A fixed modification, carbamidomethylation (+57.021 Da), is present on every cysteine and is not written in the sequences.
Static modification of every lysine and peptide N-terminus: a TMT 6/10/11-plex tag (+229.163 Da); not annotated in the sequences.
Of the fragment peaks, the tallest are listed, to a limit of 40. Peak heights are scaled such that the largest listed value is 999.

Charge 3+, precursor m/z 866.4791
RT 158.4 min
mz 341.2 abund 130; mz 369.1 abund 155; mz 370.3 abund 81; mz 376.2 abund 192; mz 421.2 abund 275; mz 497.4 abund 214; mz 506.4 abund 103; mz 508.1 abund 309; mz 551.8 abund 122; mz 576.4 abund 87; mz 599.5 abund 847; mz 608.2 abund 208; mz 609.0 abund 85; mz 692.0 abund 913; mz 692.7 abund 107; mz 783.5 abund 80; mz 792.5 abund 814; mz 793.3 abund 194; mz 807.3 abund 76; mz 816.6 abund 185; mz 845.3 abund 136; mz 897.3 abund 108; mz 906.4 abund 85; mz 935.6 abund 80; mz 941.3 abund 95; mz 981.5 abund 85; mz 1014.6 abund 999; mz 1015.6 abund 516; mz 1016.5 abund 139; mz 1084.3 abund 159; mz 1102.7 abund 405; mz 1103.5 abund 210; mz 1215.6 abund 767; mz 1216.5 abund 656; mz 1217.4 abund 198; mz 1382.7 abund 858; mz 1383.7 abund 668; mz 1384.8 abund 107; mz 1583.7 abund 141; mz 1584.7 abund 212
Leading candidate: APENVTCTIPDGVPIDITVK
Match confidence: highly likely, 90%
PTMs: only the fixed ones | Mass error: -1.3 ppm | Matched intensity: 67% | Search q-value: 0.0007 | Protein match: General transcription factor 3C polypeptide 3 (GTF3C3, Q9Y5Q9)
Annotation:
376.2: y1
576.4: y3
1014.6: y7
508.1: y7²⁺
1382.7: y11
692.0: y11²⁺
421.2: b6²⁺
551.8: b8²⁺
1215.6: b9
1583.7: b13
792.5: b13²⁺
897.3: b15²⁺
783.5: b13-H2O²⁺
1102.7: b19-H2O²⁺
1015.6: y7 M+1
1216.5: b9 M+1
1383.7: y11 M+1

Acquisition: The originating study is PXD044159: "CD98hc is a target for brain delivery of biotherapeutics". The sample was sourced from Homo sapiens. Digestion: trypsin. MS instrument: Orbitrap Fusion | fragmentation: CID. Fragment m/z values are accurate only to about 0.5.